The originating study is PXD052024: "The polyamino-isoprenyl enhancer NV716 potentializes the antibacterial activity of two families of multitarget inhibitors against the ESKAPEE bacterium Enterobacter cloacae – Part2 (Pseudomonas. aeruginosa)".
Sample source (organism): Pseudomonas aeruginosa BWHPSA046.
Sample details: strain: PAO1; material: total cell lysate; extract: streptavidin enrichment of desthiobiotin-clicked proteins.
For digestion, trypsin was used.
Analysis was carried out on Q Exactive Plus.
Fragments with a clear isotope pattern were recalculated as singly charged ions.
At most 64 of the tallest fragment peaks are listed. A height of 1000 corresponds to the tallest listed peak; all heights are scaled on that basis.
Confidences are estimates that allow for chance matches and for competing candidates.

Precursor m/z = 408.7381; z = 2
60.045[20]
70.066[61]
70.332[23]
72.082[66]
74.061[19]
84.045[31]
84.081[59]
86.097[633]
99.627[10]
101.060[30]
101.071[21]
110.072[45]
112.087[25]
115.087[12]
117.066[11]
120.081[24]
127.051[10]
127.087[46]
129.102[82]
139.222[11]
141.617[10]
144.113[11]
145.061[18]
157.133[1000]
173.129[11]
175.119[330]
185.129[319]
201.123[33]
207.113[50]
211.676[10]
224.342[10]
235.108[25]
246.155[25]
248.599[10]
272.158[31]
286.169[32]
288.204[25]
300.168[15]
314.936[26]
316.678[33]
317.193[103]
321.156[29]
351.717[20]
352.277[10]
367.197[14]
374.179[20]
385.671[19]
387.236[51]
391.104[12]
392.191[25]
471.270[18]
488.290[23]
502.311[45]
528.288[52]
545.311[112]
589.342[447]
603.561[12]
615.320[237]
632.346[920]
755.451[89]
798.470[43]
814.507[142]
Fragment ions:
175.12  y1 +R
246.16  y2 +A
317.19  y3 +A
488.29  y4 +K[Carbamyl]
545.31  y5 +G
632.35  y6 +S
316.68  y6^2+
185.13  b2 +AL
272.16  b3 +S
286.17  b6^2+ +GK[Carbamyl]A
300.17  y3-NH3
471.27  y4-NH3
528.29  y5-NH3
615.32  y6-NH3
157.13  a2
117.07  SG-CO internal
127.05  SG-H2O internal
145.06  SG internal
173.13  LS-CO internal
201.12  LS internal
60.05  imm(S)
86.10  imm(L/I)
112.09  imm(R-NH3)
Sequences that fit:
1. ALSGK[Carbamyl]AAR, strong, 90%
Chemical formula: C33H61N13O11 | Monoisotopic mass: 815.4614 Da | Explained intensity: 70% | Cleavages seen: 6 of 7 | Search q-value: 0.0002 | Source protein: Large ribosomal subunit protein bL19 (rplS, Q9HXQ2) | Residues the ladder does not order: A1-L2